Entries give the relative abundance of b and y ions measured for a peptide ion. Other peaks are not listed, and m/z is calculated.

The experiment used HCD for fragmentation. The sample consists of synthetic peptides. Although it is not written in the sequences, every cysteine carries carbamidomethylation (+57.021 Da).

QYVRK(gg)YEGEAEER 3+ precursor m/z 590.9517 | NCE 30
{175.119, 13%} [y1]
{292.129, 5%} [b2]
{304.162, 32%} [y2]
{391.198, 2%} [b3]
{395.222, 1%} [b5++]
{433.204, 13%} [y3]
{476.754, 2%} [b6++]
{491.709, 1%} [y8++]
{504.241, 47%} [y4]
{612.778, 3%} [y9++]
{633.284, 17%} [y5]
{634.307, 4%} [b9++]
{690.305, 100%} [y6]
{690.829, 32%} [y10++]
{740.363, 64%} [y11++]
{789.437, 2%} [b5]
{798.868, 2%} [b12++]
{819.348, 45%} [y7]
{821.895, 26%} [y12++]
{952.500, 2%} [b6]
{982.411, 6%} [y8]

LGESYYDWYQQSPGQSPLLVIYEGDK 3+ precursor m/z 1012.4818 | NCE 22
{300.155, 4%} [b3]
{319.161, 7%} [y3]
{387.187, 3%} [b4]
{448.204, 8%} [y4]
{550.251, 5%} [b5]
{573.824, 21%} [y10++]
{611.267, 26%} [y5]
{617.340, 7%} [y11++]
{713.314, 11%} [b6]
{724.351, 35%} [y6]
{758.406, 100%} [y14++]
{801.922, 37%} [y15++]
{823.420, 24%} [y7]
{828.341, 13%} [b7]
{865.952, 6%} [y16++]
{929.981, 9%} [y17++]
{936.504, 11%} [y8]
{1011.513, 15%} [y18++]
{1014.420, 21%} [b8]
{1049.588, 5%} [y9]
{1104.552, 6%} [y19++]
{1146.641, 65%} [y10]
{1177.484, 18%} [b9]
{1233.672, 38%} [y11]
{1243.597, 5%} [y21++]
{1305.542, 12%} [b10]
{1361.731, 4%} [y12]
{1418.753, 7%} [y13]
{1433.601, 15%} [b11]
{1515.805, 37%} [y14]
{1520.633, 20%} [b12]
{1602.837, 7%} [y15]
{1802.766, 4%} [b15]
{1889.798, 5%} [b16]

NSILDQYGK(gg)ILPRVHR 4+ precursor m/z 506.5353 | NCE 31
{175.119, 14%} [y1]
{202.082, 21%} [b2]
{315.166, 13%} [b3]
{332.704, 9%} [y5++]
{378.240, 5%} [y8+++]
{389.246, 14%} [y6++]
{397.247, 7%} [y9+++]
{428.250, 2%} [b4]
{445.788, 23%} [y7++]
{451.602, 8%} [y10+++]
{494.288, 7%} [y11+++]
{532.630, 25%} [y12+++]
{566.857, 16%} [y8++]
{567.347, 6%} [y4]
{570.325, 39%} [y13+++]
{571.321, 4%} [b14+++]
{595.367, 100%} [y9++]
{608.020, 5%} [y14+++]
{676.899, 88%} [y10++]
{740.928, 49%} [y11++]
{798.442, 96%} [y12++]
{854.984, 31%} [y13++]
{856.478, 3%} [b14++]

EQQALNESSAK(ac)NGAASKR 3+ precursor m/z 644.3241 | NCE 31
{175.119, 11%} [y1]
{258.108, 19%} [b2]
{390.246, 11%} [y3]
{437.249, 4%} [y8++]
{461.283, 13%} [y4]
{516.283, 13%} [y10++]
{559.799, 33%} [y11++]
{589.342, 18%} [y6]
{624.321, 31%} [y12++]
{681.342, 100%} [y13++]
{703.385, 36%} [y7]
{737.884, 83%} [y14++]
{773.403, 85%} [y15++]
{837.432, 42%} [y16++]
{873.490, 21%} [y8]
{944.527, 14%} [y9]
{1031.559, 19%} [y10]
{1118.591, 24%} [y11]
{1247.634, 4%} [y12]
{1361.677, 5%} [y13]

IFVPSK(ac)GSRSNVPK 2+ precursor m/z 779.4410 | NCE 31
{147.113, 4%} [y1]
{244.166, 48%} [y2]
{261.160, 70%} [b2]
{360.228, 4%} [b3]
{507.790, 3%} [b9++]
{599.831, 99%} [y11++]
{649.365, 24%} [y12++]
{844.464, 5%} [y8]
{1014.573, 4%} [b9]
{1101.605, 5%} [b10]
{1198.654, 100%} [y11]
{1215.648, 10%} [b11]
{1297.722, 5%} [y12]
{1314.716, 30%} [b12]

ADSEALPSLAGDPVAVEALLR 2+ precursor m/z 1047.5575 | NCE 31
{175.119, 5%} [y1]
{187.071, 1%} [b2]
{274.103, 4%} [b3]
{288.203, 2%} [y2]
{401.287, 1%} [y3]
{403.146, 17%} [b4]
{472.324, 8%} [y4]
{474.183, 24%} [b5]
{587.267, 12%} [b6]
{601.367, 6%} [y5]
{700.435, 4%} [y6]
{754.428, 15%} [y15++]
{771.352, 1%} [b8]
{771.472, 6%} [y7]
{810.970, 3%} [y16++]
{870.541, 1%} [y8]
{884.436, 1%} [b9]
{967.594, 89%} [y9]
{1082.620, 7%} [y10]
{1139.642, 32%} [y11]
{1210.679, 28%} [y12]
{1323.763, 6%} [y13]
{1410.795, 6%} [y14]
{1507.848, 100%} [y15]
{1620.932, 3%} [y16]

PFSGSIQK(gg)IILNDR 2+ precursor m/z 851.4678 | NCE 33
{175.119, 42%} [y1]
{245.128, 49%} [b2]
{290.146, 15%} [y2]
{332.160, 28%} [b3]
{389.182, 11%} [b4]
{404.189, 43%} [y3]
{476.214, 20%} [b5]
{517.273, 88%} [y4]
{557.322, 3%} [y8++]
{589.298, 8%} [b6]
{613.864, 3%} [y9++]
{630.357, 80%} [y5]
{717.357, 11%} [b7]
{729.407, 12%} [y12++]
{743.441, 70%} [y6]
{802.941, 6%} [y13++]
{959.495, 16%} [b8]
{985.579, 71%} [y7]
{1072.579, 15%} [b9]
{1113.637, 100%} [y8]
{1185.663, 9%} [b10]
{1226.722, 29%} [y9]
{1313.754, 25%} [y10]
{1370.775, 35%} [y11]
{1457.807, 66%} [y12]
{1604.875, 12%} [y13]